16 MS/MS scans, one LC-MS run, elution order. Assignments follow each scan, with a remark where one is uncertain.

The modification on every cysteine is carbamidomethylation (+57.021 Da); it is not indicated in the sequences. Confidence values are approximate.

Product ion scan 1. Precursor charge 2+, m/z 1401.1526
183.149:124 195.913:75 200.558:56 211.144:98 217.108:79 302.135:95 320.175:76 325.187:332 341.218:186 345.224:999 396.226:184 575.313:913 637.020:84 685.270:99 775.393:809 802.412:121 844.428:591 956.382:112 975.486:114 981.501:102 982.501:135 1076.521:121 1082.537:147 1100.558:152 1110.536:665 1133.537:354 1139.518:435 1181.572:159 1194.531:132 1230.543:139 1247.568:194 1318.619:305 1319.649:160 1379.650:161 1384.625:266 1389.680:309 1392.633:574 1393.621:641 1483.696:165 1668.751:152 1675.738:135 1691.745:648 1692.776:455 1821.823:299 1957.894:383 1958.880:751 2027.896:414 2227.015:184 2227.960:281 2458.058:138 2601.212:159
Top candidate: PLNAEYRHEACAAANGTAEAETEAVR
Estimated confidence: 0.99
Close rivals: none
Molecular formula: C115H181N37O43S | Theoretical neutral mass: 2800.2835 Da | Bonds covered: 16 of 25 | Source protein: Calpain catalytic domain-containing protein (LmxM_30_0440_1, E8NHG6) | Species: Leishmania mexicana
Matched peaks: 345.224 -> y3, 575.313 -> y5, 775.393 -> y7, 975.486 -> y9, 1076.521 -> y10, 1133.537 -> y11, 1247.568 -> y12, 1318.619 -> y13, 1389.680 -> y14, 1691.745 -> y17, 1957.894 -> y19, 211.144 -> b2, 325.187 -> b3, 396.226 -> b4, 844.428 -> b7, 981.501 -> b8, 1110.536 -> b9, 1181.572 -> b10, 1483.696 -> b13, 1668.751 -> b15, 2227.015 -> b21, 1230.543 -> y12-NH3, 1194.531 -> y22-H2O++, 183.149 -> a2, 1082.537 -> a9, 1392.633 -> precursor-NH3++, 302.135 -> internal TAE

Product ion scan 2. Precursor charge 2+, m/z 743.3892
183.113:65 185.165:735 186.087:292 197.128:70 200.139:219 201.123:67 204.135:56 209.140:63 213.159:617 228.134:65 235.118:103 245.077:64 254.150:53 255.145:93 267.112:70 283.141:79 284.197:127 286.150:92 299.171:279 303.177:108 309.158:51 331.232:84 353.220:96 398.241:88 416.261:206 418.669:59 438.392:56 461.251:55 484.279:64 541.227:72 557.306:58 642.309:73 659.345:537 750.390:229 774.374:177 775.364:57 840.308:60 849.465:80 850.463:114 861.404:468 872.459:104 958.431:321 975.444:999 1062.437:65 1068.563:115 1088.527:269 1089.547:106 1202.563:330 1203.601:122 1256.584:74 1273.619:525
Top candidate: VLANINSDNELQR
Estimated confidence: 0.99
Close rivals: none
Molecular formula: C61H104N20O23 | Theoretical neutral mass: 1484.7583 Da | Bonds covered: 9 of 12 | Source protein: Flagellar attachment zone protein 1 conserved domain-containing protein (LMXM_21_1240, E9AVA8) | Species: Leishmania mexicana
Matched peaks: 303.177 -> y2, 416.261 -> y3, 659.345 -> y5, 774.374 -> y6, 861.404 -> y7, 975.444 -> y8, 1088.527 -> y9, 1202.563 -> y10, 1273.619 -> y11, 213.159 -> b2, 284.197 -> b3, 398.241 -> b4, 286.150 -> y2-NH3, 958.431 -> y8-NH3, 1256.584 -> y11-NH3, 185.165 -> a2, 186.087 -> internal AN, 200.139 -> internal NI-CO, 228.134 -> internal NI, 299.171 -> internal LAN

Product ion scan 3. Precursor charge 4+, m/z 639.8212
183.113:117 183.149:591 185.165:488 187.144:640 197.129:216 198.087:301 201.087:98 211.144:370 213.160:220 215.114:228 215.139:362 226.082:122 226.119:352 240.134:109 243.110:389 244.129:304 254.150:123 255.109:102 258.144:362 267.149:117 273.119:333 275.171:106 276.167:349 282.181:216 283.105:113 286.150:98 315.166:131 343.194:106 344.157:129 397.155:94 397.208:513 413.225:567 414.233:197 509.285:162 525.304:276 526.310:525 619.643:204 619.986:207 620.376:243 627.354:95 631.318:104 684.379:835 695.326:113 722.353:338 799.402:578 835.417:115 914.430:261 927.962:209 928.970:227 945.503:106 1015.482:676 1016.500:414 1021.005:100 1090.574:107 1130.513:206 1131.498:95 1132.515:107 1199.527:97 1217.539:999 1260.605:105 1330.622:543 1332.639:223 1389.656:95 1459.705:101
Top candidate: ITGNAGGGAPLADKLSDTDDGTLHTR with an M+3 precursor
Estimated confidence: 0.95
Close rivals: none
Molecular formula: C105H173N33O41 | Theoretical neutral mass: 2552.2467 Da | Bonds covered: 13 of 25 | Source protein: Uncharacterized protein (LMXM_19_0520, E9AS04) | Species: Leishmania mexicana
Matched peaks: 276.167 -> y2, 413.225 -> y3, 526.310 -> y4, 627.354 -> y5, 684.379 -> y6, 799.402 -> y7, 914.430 -> y8, 1015.482 -> y9, 1130.513 -> y10, 1217.539 -> y11, 1330.622 -> y12, 927.962 -> y17++, 215.139 -> b2, 509.285 -> y4-NH3, 1199.527 -> y11-H2O, 197.129 -> b2-H2O, 254.150 -> b3-H2O, 187.144 -> a2, 183.149 -> internal PL-CO, 211.144 -> internal PL, 226.119 -> internal GAP, 243.110 -> internal GNA, 244.129 -> internal DK, 255.109 -> internal TGN-H2O, 273.119 -> internal TGN, 282.181 -> internal APL, 315.166 -> internal ADK, 344.157 -> internal TGNA, 397.208 -> internal PLAD, 525.304 -> internal PLADK

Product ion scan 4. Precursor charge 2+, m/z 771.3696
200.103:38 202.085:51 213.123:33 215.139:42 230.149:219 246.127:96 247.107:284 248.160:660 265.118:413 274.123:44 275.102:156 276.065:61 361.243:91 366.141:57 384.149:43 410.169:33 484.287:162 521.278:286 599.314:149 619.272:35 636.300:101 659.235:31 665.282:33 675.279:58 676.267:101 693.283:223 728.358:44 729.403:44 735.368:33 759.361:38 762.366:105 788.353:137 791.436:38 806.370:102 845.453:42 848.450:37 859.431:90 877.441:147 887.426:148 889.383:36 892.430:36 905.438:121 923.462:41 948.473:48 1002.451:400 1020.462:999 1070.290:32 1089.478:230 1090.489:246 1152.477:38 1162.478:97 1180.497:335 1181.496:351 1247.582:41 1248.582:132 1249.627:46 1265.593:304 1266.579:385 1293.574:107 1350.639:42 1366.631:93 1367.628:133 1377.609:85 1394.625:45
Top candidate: EYEDRLVDCLTK with an M+1 precursor
Estimated confidence: 0.98
Close rivals: none
Molecular formula: C65H105N17O24S | Theoretical neutral mass: 1539.7239 Da | Bonds covered: 7 of 11 | Source protein: 60S acidic ribosomal protein P0 (LMXM_27_1380, E8NHJ8) | Species: Leishmania mexicana
Matched peaks: 248.160 -> y2, 361.243 -> y3, 521.278 -> y4, 636.300 -> y5, 735.368 -> y6, 848.450 -> y7, 693.283 -> b5, 806.370 -> b6, 905.438 -> b7, 1020.462 -> b8, 1180.497 -> b9, 1293.574 -> b10, 1394.625 -> b11, 230.149 -> y2-H2O, 619.272 -> y5-NH3, 275.102 -> b2-H2O, 675.279 -> b5-H2O, 676.267 -> b5-NH3, 788.353 -> b6-H2O, 887.426 -> b7-H2O, 1002.451 -> b8-H2O, 1162.478 -> b9-H2O, 1377.609 -> b11-NH3, 265.118 -> a2, 877.441 -> a7, 1366.631 -> a11, 762.366 -> precursor-NH3++, 215.139 -> internal LT, 246.127 -> internal CL-CO, 274.123 -> internal CL, 276.065 -> internal DC, 484.287 -> internal DRLV, 1181.496 -> b9 iso1, 1367.628 -> a11 iso1

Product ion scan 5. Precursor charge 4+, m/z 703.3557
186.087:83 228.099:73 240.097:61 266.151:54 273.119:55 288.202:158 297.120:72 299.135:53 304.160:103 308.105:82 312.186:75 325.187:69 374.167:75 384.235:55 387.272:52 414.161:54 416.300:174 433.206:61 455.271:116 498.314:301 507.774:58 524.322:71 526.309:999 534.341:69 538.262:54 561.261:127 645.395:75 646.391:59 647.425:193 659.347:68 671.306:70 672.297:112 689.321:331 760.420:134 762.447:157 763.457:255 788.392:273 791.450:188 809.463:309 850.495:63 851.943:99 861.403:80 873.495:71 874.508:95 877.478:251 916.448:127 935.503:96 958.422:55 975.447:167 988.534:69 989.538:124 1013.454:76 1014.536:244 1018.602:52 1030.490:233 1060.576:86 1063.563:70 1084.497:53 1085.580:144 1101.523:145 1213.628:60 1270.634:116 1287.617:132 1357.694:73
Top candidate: RQVAAPPASGQQSSSSGGAAHDDLFVLR with an M+1 precursor
Estimated confidence: 0.98
Close rivals: none
Molecular formula: C118H189N39O41 | Theoretical neutral mass: 2808.3903 Da | Bonds covered: 17 of 27 | Source protein: EF-hand domain-containing protein (LMXM_36_2400, E9AT17) | Species: Leishmania mexicana
Matched peaks: 288.202 -> y2, 387.272 -> y3, 534.341 -> y4, 647.425 -> y5, 762.447 -> y6, 877.478 -> y7, 1014.536 -> y8, 507.774 -> y8++, 1085.580 -> y9, 1213.628 -> y11, 1357.694 -> y13, 384.235 -> b3, 455.271 -> b4, 526.309 -> b5, 312.186 -> b6++, 791.450 -> b8, 935.503 -> b10, 1063.563 -> b11, 498.314 -> a5, 763.457 -> a8, 186.087 -> internal GGA, 266.151 -> internal APP, 273.119 -> internal SGQ, 538.262 -> internal PPASGQ

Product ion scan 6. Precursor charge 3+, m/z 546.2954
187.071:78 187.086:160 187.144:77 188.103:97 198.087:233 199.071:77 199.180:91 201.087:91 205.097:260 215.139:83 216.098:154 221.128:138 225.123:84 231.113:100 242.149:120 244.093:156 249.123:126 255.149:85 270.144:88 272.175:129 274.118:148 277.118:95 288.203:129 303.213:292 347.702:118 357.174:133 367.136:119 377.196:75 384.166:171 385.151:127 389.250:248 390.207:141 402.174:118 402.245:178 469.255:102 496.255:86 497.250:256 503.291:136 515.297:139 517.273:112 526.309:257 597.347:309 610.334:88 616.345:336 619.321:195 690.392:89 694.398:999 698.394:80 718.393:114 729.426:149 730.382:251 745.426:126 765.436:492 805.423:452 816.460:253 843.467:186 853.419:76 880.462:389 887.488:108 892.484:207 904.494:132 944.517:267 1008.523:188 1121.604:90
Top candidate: QSWLLQDAPAHTIR with an M+1 precursor
Estimated confidence: 0.99
Close rivals: none
Molecular formula: C73H114N22O21 | Theoretical neutral mass: 1634.8529 Da | Bonds covered: 11 of 13 | Source protein: Cyclic nucleotide-binding domain-containing protein (LMXM_08_29_1040, E9ALW8) | Species: Leishmania mexicana
Matched peaks: 288.203 -> y2, 389.250 -> y3, 526.309 -> y4, 597.347 -> y5, 694.398 -> y6, 347.702 -> y6++, 765.436 -> y7, 880.462 -> y8, 1008.523 -> y9, 1121.604 -> y10, 216.098 -> b2, 402.174 -> b3, 496.255 -> y9-NH3++, 198.087 -> b2-H2O, 199.071 -> b2-NH3, 384.166 -> b3-H2O, 385.151 -> b3-NH3, 497.250 -> b4-H2O, 610.334 -> b5-H2O, 853.419 -> b7-H2O, 188.103 -> a2, 187.071 -> internal DA, 187.144 -> internal TI-CO, 215.139 -> internal TI, 242.149 -> internal LQ, 244.093 -> internal QD, 274.118 -> internal SW, 357.174 -> internal LQD, 377.196 -> internal APAH

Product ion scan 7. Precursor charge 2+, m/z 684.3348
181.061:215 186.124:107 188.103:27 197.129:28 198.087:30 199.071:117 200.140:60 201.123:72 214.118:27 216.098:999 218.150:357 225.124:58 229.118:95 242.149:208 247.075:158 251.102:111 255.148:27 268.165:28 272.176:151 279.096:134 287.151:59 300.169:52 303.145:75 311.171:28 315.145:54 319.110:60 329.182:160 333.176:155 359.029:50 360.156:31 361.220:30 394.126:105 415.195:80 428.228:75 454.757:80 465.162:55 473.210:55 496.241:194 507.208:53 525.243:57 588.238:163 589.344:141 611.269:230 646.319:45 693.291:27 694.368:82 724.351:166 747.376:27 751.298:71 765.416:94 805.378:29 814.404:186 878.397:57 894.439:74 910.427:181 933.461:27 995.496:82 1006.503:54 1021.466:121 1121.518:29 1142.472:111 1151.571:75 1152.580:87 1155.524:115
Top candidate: SQLQWIDYDAK with an M+1 precursor
Estimated confidence: 0.99
Close rivals: none
Molecular formula: C62H91N15O20 | Theoretical neutral mass: 1365.6565 Da | Bonds covered: 8 of 10 | Source protein: Dynein heavy chain (LMXM_33_3880, E9B5I1) | Species: Leishmania mexicana
Matched peaks: 218.150 -> y2, 333.176 -> y3, 496.241 -> y4, 611.269 -> y5, 724.351 -> y6, 910.427 -> y7, 1151.571 -> y9, 216.098 -> b2, 329.182 -> b3, 200.140 -> y2-H2O, 201.123 -> y2-NH3, 1021.466 -> y8-NH3, 198.087 -> b2-H2O, 199.071 -> b2-NH3, 311.171 -> b3-H2O, 188.103 -> a2, 229.118 -> internal ID, 242.149 -> internal QL, 251.102 -> internal DY-CO, 272.176 -> internal WI-CO, 279.096 -> internal DY, 287.151 -> internal QW-CO, 300.169 -> internal WI, 315.145 -> internal QW, 394.126 -> internal DYD, 415.195 -> internal WID, 428.228 -> internal LQW, 465.162 -> internal DYDA, 507.208 -> internal IDYD, 1152.580 -> y9 iso1

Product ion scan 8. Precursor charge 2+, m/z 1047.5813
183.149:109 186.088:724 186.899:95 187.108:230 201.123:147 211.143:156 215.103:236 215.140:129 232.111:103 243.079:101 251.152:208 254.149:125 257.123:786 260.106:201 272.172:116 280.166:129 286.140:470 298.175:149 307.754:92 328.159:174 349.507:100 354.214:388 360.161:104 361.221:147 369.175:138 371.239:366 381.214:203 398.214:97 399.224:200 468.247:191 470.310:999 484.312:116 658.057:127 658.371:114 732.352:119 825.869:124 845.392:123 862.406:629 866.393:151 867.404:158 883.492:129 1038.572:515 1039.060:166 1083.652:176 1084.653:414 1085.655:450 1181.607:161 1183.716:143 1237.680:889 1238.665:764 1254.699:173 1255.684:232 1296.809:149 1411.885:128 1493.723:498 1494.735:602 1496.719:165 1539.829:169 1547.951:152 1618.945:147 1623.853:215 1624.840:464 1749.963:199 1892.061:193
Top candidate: NAAAPLSTLPAPSRFEVPVR with an M+1 precursor
Estimated confidence: 0.90
Close rivals: none
Molecular formula: C94H153N27O27 | Theoretical neutral mass: 2092.1429 Da | Bonds covered: 6 of 19 | Source protein: BRCT domain-containing protein (LMXM_17_0410, E9AR10) | Species: Leishmania mexicana
Matched peaks: 371.239 -> y3, 470.310 -> y4, 1254.699 -> y11, 883.492 -> y16++, 186.088 -> b2, 257.123 -> b3, 328.159 -> b4, 1623.853 -> b16, 354.214 -> y3-NH3, 1237.680 -> y11-NH3, 1038.572 -> precursor-NH3++, 280.166 -> internal PLS-H2O, 298.175 -> internal PLS, 399.224 -> internal PLST

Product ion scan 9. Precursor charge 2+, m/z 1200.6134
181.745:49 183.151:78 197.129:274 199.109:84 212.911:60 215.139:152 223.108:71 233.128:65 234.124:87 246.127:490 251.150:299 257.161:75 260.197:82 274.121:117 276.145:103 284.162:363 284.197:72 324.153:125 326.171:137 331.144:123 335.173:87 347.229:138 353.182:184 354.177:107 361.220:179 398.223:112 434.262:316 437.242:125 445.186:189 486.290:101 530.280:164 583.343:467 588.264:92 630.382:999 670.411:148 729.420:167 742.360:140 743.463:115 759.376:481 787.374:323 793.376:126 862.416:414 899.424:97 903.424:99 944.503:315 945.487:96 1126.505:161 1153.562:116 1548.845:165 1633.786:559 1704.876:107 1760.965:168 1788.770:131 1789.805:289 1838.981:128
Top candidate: LTSYNAHPYGTGM[+15.9949]VFLPVSSLK with an M+2 precursor
Estimated confidence: 0.90
Close rivals: none
Molecular formula: C110H168N26O32S | Theoretical neutral mass: 2397.2039 Da | Bonds covered: 7 of 21 | Source protein: Uncharacterized protein (LMXM_31_0350, E9B2F6) | Species: Leishmania mexicana
Matched peaks: 260.197 -> y2, 347.229 -> y3, 434.262 -> y4, 630.382 -> y6, 743.463 -> y7, 215.139 -> b2, 787.374 -> b7, 197.129 -> b2-H2O, 284.162 -> b3-H2O, 759.376 -> a7

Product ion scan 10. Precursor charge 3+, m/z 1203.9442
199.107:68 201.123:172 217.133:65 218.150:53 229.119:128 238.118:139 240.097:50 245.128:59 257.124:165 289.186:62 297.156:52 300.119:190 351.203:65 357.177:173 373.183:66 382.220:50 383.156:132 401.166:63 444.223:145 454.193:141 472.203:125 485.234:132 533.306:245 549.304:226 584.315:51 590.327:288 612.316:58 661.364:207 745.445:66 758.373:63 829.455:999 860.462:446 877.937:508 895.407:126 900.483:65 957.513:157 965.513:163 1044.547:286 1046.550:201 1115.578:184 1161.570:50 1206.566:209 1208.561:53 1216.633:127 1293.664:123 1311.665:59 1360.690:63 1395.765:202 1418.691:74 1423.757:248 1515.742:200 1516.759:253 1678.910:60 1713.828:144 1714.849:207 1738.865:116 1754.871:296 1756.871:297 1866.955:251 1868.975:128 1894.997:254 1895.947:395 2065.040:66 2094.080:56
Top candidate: DLQQVGPARPLTFPSASEPTPSDTASGAPAAGPFAAK with an M+2 precursor
Estimated confidence: 0.99
Close rivals: none
Molecular formula: C159H247N43O53 | Theoretical neutral mass: 3606.7954 Da | Bonds covered: 19 of 36 | Source protein: Intraflagellar transport protein 140 (LMXM_31_0310, E9B2F2) | Species: Leishmania mexicana
Matched peaks: 218.150 -> y2, 289.186 -> y3, 533.306 -> y5, 590.327 -> y6, 661.364 -> y7, 829.455 -> y9, 900.483 -> y10, 957.513 -> y11, 1044.547 -> y12, 1115.578 -> y13, 1216.633 -> y14, 1418.691 -> y16, 1515.742 -> y17, 758.373 -> y17++, 1713.828 -> y19, 229.119 -> b2, 357.177 -> b3, 485.234 -> b4, 965.513 -> b9, 1423.757 -> b13, 1208.561 -> y26-NH3++, 201.123 -> a2, 1395.765 -> a13, 199.107 -> internal PT, 217.133 -> internal FP-CO, 245.128 -> internal FP, 257.124 -> internal QQ, 297.156 -> internal GAPA, 300.119 -> internal PSD, 382.220 -> internal GPAR, 401.166 -> internal TPSD, 472.203 -> internal PSASE

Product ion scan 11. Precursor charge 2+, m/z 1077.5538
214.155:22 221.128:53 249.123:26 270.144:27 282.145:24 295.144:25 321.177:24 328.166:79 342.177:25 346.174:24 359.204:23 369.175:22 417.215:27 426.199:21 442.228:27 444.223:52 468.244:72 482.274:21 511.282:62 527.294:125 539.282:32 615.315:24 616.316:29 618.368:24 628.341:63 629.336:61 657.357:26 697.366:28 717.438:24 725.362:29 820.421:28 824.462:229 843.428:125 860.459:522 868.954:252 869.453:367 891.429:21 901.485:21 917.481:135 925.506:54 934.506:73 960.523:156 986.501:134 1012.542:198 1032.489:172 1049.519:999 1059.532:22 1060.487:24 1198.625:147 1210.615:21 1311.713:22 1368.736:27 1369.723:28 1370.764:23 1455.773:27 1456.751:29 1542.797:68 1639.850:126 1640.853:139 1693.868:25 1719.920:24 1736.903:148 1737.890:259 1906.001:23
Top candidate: FTPAPPSSGLWSTPVTPAPSR with an M+1 precursor
Estimated confidence: 0.99
Close rivals: none
Molecular formula: C99H149N25O29 | Theoretical neutral mass: 2152.0953 Da | Bonds covered: 15 of 20 | Source protein: Cyclic nucleotide-binding domain-containing protein (LMXM_08_29_1040, E9ALW8) | Species: Leishmania mexicana
Matched peaks: 359.204 -> y3, 527.294 -> y5, 628.341 -> y6, 824.462 -> y8, 925.506 -> y9, 1012.542 -> y10, 1198.625 -> y11, 1311.713 -> y12, 1368.736 -> y13, 1455.773 -> y14, 1542.797 -> y15, 1639.850 -> y16, 820.421 -> y16++, 1736.903 -> y17, 868.954 -> y17++, 249.123 -> b2, 346.174 -> b3, 417.215 -> b4, 342.177 -> y3-NH3, 328.166 -> b3-H2O, 221.128 -> a2, 270.144 -> internal TPA, 282.145 -> internal PPS, 369.175 -> internal PPSS, 426.199 -> internal PPSSG, 442.228 -> internal PSSGL, 444.223 -> internal SGLW, 539.282 -> internal PPSSGL, 869.453 -> y17++ iso1, 1640.853 -> y16 iso1

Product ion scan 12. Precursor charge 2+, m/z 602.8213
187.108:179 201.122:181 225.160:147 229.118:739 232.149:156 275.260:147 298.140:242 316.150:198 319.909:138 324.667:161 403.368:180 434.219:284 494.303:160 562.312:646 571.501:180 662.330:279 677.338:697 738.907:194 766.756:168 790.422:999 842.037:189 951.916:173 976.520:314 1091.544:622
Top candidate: IDSVLDVCRK
Estimated confidence: 0.99
Close rivals: none
Molecular formula: C50H89N15O17S | Theoretical neutral mass: 1203.6282 Da | Bonds covered: 6 of 9
Matched peaks: 562.312 -> y4, 677.338 -> y5, 790.422 -> y6, 976.520 -> y8, 1091.544 -> y9, 229.118 -> b2, 316.150 -> b3, 298.140 -> b3-H2O, 201.122 -> a2, 187.108 -> internal SV

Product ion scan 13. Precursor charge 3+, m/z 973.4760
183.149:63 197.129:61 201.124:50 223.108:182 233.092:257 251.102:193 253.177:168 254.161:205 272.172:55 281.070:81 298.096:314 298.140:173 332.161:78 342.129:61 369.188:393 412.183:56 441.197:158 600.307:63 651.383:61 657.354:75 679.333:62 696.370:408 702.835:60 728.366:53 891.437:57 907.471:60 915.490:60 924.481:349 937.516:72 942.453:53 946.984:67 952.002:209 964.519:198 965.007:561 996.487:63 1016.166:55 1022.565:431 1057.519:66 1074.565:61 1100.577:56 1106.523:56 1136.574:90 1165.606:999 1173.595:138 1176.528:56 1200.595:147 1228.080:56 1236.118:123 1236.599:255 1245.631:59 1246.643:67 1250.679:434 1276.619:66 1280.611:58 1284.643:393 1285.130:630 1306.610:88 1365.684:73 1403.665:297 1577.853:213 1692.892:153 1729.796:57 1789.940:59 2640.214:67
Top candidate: YSVPAENTYQSLRQDPMNTASYLLR with an M+1 precursor
Estimated confidence: 0.65
Close rivals: YSVPAEN[+0.9840]TYQSLRQDPMNTASYLLR (prob. 0.25)
Source protein: Uncharacterized protein (LMXM_08_29_1110, E9ALW2) | Species: Leishmania mexicana
Matched peaks under the best match: 651.383 -> y5, 937.516 -> y8, 1165.606 -> y10, 1280.611 -> y11, 946.984 -> y16++, 1200.595 -> y20++, 1236.118 -> y21++, 1284.643 -> y22++, 251.102 -> b2, 233.092 -> b2-H2O, 332.161 -> b3-H2O, 1306.610 -> b23-H2O++, 223.108 -> a2, 298.140 -> internal PAE, 412.183 -> internal PAEN

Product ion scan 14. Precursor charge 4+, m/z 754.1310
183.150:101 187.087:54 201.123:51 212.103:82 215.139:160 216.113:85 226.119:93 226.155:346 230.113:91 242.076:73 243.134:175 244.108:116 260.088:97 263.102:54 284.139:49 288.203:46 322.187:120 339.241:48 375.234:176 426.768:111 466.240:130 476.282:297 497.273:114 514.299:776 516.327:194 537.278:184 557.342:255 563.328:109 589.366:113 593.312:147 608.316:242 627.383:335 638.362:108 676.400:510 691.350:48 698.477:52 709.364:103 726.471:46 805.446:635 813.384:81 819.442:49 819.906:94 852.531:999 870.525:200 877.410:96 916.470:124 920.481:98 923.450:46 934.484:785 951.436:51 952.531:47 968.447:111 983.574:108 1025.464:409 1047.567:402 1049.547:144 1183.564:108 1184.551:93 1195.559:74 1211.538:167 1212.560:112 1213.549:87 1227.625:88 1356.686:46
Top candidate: FN[+0.9840]GSLFHRPNVDGLTEDEMPKLPLER with an M+1 precursor
Estimated confidence: 0.85
Close rivals: none
Molecular formula: C133H206N36O42S | Theoretical neutral mass: 3011.4811 Da | Bonds covered: 7 of 25 | Source protein: NAD(P)-dependent steroid dehydrogenase-like protein (LMXM_06_0350, E9AKR3) | Species: Leishmania mexicana
Matched peaks: 514.299 -> y4, 627.383 -> y5, 852.531 -> y7, 426.768 -> y7++, 983.574 -> y8, 1227.625 -> y10, 1356.686 -> y11, 263.102 -> b2, 497.273 -> y4-NH3, 819.906 -> b15-H2O++, 1184.551 -> b21-H2O++, 242.076 -> internal N[+0.9840]GS-H2O, 260.088 -> internal N[+0.9840]GS, 339.241 -> internal PKL

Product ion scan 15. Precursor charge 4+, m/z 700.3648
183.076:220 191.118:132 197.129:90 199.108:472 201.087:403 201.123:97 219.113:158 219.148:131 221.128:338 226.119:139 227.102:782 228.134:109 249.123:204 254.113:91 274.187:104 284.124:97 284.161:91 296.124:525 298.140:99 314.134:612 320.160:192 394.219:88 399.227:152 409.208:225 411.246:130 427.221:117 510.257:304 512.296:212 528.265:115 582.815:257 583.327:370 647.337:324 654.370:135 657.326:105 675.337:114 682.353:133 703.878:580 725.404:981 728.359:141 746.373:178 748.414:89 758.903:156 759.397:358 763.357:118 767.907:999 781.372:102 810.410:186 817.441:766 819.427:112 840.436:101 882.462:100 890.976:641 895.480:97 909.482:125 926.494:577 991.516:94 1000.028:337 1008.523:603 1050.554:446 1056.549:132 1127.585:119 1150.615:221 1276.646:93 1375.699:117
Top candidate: EAAPESITFAFVQLERPADAAATHVR with an M+1 precursor
Estimated confidence: 0.99
Close rivals: none
Molecular formula: C124H193N35O39 | Theoretical neutral mass: 2796.4195 Da | Bonds covered: 19 of 25 | Source protein: NTF2 domain-containing protein (LMXM_18_0300, E9ARG7) | Species: Leishmania mexicana
Matched peaks: 274.187 -> y2, 411.246 -> y3, 512.296 -> y4, 583.327 -> y5, 654.370 -> y6, 725.404 -> y7, 840.436 -> y8, 1008.523 -> y10, 582.815 -> y11++, 647.337 -> y12++, 703.878 -> y13++, 767.907 -> y14++, 817.441 -> y15++, 890.976 -> y16++, 926.494 -> y17++, 1000.028 -> y18++, 1050.554 -> y19++, 1150.615 -> y21++, 201.087 -> b2, 394.219 -> y3-NH3, 1276.646 -> y12-NH3, 758.903 -> y14-H2O++, 759.397 -> y14-NH3++, 882.462 -> y16-NH3++, 991.516 -> y18-NH3++, 183.076 -> b2-H2O, 254.113 -> b3-H2O, 781.372 -> b8-H2O, 191.118 -> internal FA-CO, 199.108 -> internal PE-CO, 201.123 -> internal SI, 219.113 -> internal FA, 221.128 -> internal TF-CO, 227.102 -> internal PE, 228.134 -> internal VQ, 249.123 -> internal TF, 284.124 -> internal PAD, 296.124 -> internal PES-H2O, 298.140 -> internal APE, 314.134 -> internal PES, 320.160 -> internal TFA, 427.221 -> internal PESI, 528.265 -> internal PESIT, 675.337 -> internal PESITF

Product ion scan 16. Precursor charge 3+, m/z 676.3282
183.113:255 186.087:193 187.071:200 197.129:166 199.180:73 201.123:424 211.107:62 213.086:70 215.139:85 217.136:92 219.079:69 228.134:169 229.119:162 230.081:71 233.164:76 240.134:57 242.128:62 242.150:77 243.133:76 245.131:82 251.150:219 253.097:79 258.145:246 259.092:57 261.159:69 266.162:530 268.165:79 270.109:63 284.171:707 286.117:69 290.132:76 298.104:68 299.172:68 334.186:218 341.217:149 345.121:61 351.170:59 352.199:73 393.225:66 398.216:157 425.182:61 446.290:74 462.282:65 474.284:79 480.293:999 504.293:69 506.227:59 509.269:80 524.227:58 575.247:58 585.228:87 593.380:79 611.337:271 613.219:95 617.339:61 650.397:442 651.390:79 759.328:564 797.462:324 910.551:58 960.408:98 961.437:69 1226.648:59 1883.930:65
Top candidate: WMTYM[+15.9949]AGEELFGLPVHK with an M+2 precursor
Estimated confidence: 0.65
Close rivals: WM[+15.9949]TYMAGEELFGLPVHK with an M+2 precursor (prob. 0.20)
Source protein: Dynein heavy chain, cytoplasmic (LMXM_25_0980, E9AXH6) | Species: Leishmania mexicana
Matched peaks under the best match: 284.171 -> y2, 480.293 -> y4, 593.380 -> y5, 650.397 -> y6, 797.462 -> y7, 910.551 -> y8, 266.162 -> y2-H2O, 462.282 -> y4-H2O, 290.132 -> a2, 268.165 -> internal GLP, 334.186 -> internal PVH

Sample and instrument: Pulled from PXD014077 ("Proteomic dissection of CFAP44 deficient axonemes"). Species: Leishmania mexicana MHOM/GT/2001/U1103. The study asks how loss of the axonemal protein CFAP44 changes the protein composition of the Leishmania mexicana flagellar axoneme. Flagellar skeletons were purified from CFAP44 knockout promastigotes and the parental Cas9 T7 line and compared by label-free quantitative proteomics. Promastigotes extracted with 1% octylglucoside, then 1M NaCl; flagellar skeletons purified by sucrose gradient centrifugation; FASP tryptic digestion; LC-MS/MS on Q Exactive; label-free quantitation (SINQ). Sample details: strain: MHOM/GT/2001/U1103 Cas9 T7; material: flagellar skeletons (axonemes) of promastigotes; genotype: parental (Cas9 T7); extract: detergent- and salt-insoluble flagellar skeleton fraction. Peptides were produced with trypsin as the protease. The fragmentation method was HCD, and the measurements were made on Q Exactive.